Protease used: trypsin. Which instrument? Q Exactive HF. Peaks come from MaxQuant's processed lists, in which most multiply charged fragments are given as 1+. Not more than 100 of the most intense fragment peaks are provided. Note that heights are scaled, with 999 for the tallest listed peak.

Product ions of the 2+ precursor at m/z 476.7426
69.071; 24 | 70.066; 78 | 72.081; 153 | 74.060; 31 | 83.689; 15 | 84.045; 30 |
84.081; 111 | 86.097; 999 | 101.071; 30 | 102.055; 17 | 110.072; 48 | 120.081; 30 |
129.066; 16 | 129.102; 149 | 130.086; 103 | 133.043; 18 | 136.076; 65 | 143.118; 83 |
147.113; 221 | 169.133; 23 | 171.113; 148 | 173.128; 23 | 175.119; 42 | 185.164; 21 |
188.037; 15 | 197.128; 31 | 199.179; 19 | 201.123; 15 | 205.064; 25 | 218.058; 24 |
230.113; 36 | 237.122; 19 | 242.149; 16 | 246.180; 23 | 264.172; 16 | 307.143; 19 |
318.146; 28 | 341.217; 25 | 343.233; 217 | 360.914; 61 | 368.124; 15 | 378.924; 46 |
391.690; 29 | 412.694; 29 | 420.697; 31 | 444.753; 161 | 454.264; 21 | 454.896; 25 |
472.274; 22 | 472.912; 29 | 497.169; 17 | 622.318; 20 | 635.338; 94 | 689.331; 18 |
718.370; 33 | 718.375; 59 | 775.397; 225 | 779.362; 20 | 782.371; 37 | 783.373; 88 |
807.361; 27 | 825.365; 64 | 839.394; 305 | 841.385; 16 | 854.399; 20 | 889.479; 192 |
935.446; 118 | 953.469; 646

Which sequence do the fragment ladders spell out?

The neutral mass is 951.471 Da for the 2+ precursor at m/z 476.7426.

y ions, from the C-terminus, starting at water plus a proton (19.018):
y1 147.113: +128.095 = K
y2 246.180: +99.067 = V
y3 343.233: +97.053 = P
y4 472.274: +129.041 = E
y5 635.338: +163.064 = Y
y6 782.371: +147.033 = M(+15.99)
y7 839.394: +57.023 = G
Step from the final y ion to the whole peptide (MH+): 113.08 = L/I

b series, read from the N-terminus, starting from a proton (1.007):
b2 171.113: +170.106 = possibly A + V, or G + L/I (order not shown)
b3 318.146: +147.033 = M(+15.99)

Peptide: IGM(ox)YEPVK | calculated mass: 951.474 Da. Note that the steps do not separate L from I.

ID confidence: 0.99
Fragment assignments: y1 at 147.113, y2 at 246.180, y3 at 343.233, y4 at 472.274, y5 at 635.338, y6 at 782.371, y6^2+ at 391.690, y7 at 839.394, b2 at 171.113, b3 at 318.146, y1-H2O at 129.102, y1-NH3 at 130.086, y4-H2O at 454.264, y6-CH4SO at 718.375, y7-CH4SO at 775.397, a2 at 143.118, int. PV-CO at 169.133, int. PV at 197.128, int. GM(ox) at 205.064, int. GM(ox)Y at 368.124, int. GM(ox)YE at 497.169, immonium P at 70.066, immonium V at 72.081, immonium E-H2O at 84.045, immonium K-NH3 at 84.081, immonium L/I at 86.097, immonium E at 102.055, immonium Y at 136.076